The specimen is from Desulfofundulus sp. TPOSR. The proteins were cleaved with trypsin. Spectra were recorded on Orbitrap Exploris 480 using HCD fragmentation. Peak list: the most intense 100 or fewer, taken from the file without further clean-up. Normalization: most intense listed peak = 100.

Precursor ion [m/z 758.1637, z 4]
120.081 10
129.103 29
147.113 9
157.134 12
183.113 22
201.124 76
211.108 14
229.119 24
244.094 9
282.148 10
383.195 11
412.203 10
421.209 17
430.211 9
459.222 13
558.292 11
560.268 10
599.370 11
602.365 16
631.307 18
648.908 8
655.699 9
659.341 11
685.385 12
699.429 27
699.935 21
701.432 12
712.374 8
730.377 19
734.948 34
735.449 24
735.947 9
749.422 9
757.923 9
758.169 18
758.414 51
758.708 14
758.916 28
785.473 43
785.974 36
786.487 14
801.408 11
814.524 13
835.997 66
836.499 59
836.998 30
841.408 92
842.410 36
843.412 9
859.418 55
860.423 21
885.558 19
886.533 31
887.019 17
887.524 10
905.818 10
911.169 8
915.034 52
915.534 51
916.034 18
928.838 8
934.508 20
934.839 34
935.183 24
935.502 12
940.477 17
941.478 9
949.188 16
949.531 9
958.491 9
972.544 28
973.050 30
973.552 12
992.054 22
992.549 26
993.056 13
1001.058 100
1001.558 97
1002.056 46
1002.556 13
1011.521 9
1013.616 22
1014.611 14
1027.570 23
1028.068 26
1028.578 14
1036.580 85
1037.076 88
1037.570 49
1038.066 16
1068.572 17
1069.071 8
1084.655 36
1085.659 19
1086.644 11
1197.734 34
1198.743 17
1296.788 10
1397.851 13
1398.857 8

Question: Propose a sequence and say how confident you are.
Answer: {"EVATKTNDVAGDGTTTATVLAQAIVREGLK": 0.99}

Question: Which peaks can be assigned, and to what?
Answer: 1001.06 y20(2+); 1001.56 y20(2+) 13C; 841.41 b8-18; 1037.08 y21(2+) 13C; 1036.58 y21(2+); 201.12 a2; 836.00 y16(2+); 836.50 y16(2+) 13C; 859.42 b8; 915.03 y18(2+); 915.53 y18(2+) 13C; 1037.57 y21(2+) 13C2; 1002.06 y20(2+) 13C2; 785.47 y15(2+); 842.41 b8-18 13C; 785.97 y15(2+) 13C; 1084.66 y10; 1197.73 y11; 934.84 y28(3+) 13C; 734.95 y14(2+); 886.53 y17(2+); 973.05 y19(2+) 13C; 837.00 y16(2+) 13C2; 129.10 y1-18; 972.54 y19(2+); 699.43 y13(2+); 992.55 y20-18(2+) 13C; 1028.07 y21-18(2+) 13C; 229.12 b2; 735.45 y14(2+) 13C; 1027.57 y21-18(2+); 992.05 y20-18(2+); 1013.62 y9; 699.94 y13(2+) 13C; 860.42 b8 13C; 934.51 y28(3+); 1085.66 y10 13C; 885.56 y8; 916.03 y18(2+) 13C2; 1198.74 y11 13C; 421.21 b8-18(2+); 940.48 b9-18; 602.37 y5; 1038.07 y21(2+) 13C3; 1014.61 y9 13C; 1028.58 y21-18(2+) 13C2; 211.11 b2-18; 1397.85 y13; 459.22 int(KTND); 993.06 y20-18(2+) 13C2; 1002.56 y20(2+) 13C3; 814.52 y7; 701.43 y6; 973.55 y19(2+) 13C2; 383.20 b4-18; 599.37 y11(2+); 1296.79 y12; 282.15 b3-18; 430.21 b8(2+); 941.48 b9-18 13C; 958.49 b9; 147.11 y1; 1011.52 b10-18; 244.09 int(AGD); 843.41 b8-18 13C2; 735.95 y14(2+) 13C2; 648.91 y12(2+); 1398.86 y13 13C